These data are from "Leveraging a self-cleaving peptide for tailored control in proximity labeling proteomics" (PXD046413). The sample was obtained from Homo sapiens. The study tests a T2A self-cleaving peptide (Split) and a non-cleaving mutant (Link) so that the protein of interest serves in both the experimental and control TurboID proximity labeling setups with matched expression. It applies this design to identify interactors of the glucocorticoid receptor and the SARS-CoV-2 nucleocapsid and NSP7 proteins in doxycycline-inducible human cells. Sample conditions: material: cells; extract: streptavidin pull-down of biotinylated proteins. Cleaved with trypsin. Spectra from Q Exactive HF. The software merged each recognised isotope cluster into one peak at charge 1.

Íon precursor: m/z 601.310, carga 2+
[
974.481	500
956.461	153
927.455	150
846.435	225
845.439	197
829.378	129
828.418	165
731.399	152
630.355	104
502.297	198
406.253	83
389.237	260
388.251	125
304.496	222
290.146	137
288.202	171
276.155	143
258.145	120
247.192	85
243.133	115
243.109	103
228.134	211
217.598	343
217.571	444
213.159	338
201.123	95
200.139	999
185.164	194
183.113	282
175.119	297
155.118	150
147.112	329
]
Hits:
1. NLENTQNQIK - near certain
Modifications: none
Chemical formula: C49H84N16O19
Explained intensity: 46%
Cleavages seen: 7 of 9
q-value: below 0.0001
Precursor neutral mass: 1200.605 Da
Order not fixed by the main ion series: N1-L2, Q8-I9
Ions assigned:
y1: 147.11
y3: 388.25
y4: 502.30
y5: 630.36
y6: 731.40
y7: 845.44
y8: 974.48
b2: 228.13
y7-NH3: 828.42
y8-H2O: 956.46
a2: 200.14
internal QN: 243.11
internal LE: 243.13